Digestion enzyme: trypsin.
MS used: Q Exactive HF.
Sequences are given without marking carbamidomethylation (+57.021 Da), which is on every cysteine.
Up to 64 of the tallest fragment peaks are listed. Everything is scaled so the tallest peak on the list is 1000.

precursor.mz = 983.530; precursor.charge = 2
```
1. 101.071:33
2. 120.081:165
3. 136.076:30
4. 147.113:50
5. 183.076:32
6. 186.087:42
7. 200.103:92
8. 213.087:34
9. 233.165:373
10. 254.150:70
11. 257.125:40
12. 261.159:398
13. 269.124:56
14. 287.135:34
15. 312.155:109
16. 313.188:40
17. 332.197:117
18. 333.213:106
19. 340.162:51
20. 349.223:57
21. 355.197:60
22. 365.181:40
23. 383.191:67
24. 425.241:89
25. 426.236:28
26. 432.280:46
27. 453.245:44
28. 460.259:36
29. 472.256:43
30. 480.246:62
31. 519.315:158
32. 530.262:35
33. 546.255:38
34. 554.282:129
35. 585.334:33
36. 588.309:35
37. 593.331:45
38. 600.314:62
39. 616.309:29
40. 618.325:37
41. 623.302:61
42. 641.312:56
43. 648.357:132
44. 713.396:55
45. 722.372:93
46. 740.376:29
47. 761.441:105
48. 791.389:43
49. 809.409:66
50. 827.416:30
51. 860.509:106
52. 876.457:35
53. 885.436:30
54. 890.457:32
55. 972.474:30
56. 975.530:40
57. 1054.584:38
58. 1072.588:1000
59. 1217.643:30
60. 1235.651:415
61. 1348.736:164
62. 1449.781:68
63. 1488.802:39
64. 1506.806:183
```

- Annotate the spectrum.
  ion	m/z
y10	1072.588
y11	1235.651
b2	261.159
a2	233.165
y14	1506.806
imm(F)	120.081
y12	1348.736
y5	519.315
y6	648.357
internal-PDVIE	554.282
b3	332.197
internal-PDV	312.155
y8	860.509
y3	333.213
y7	761.441
internal-AQ	200.103
internal-PDVI	425.241
y13	1449.781
b6-18	600.314
internal-QGT-18	269.124
internal-PDVIES	641.312
b7-18	713.396
y1	147.113
y4	432.280
internal-QG	186.087
y9	975.530
internal-AQG	257.125
internal-LAQ	313.188
y14-18	1488.802
y10-18	1054.584
b6	618.325
b4	460.259
b8-18	876.457
internal-PD	213.087
internal-QGT	287.135
imm(Q)	101.071
imm(Y)	136.076
y11-18	1217.643

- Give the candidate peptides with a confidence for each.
  * FLAQGTLYPDVIESVSVK | 0.99

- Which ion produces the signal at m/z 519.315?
  m/z 519.315 is due to y5, that is, the last 5 residues (SVSVK), charge 1+.

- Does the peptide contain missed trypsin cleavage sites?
  Missed sites: 0.

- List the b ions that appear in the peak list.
  b2, b3, b4 and b6.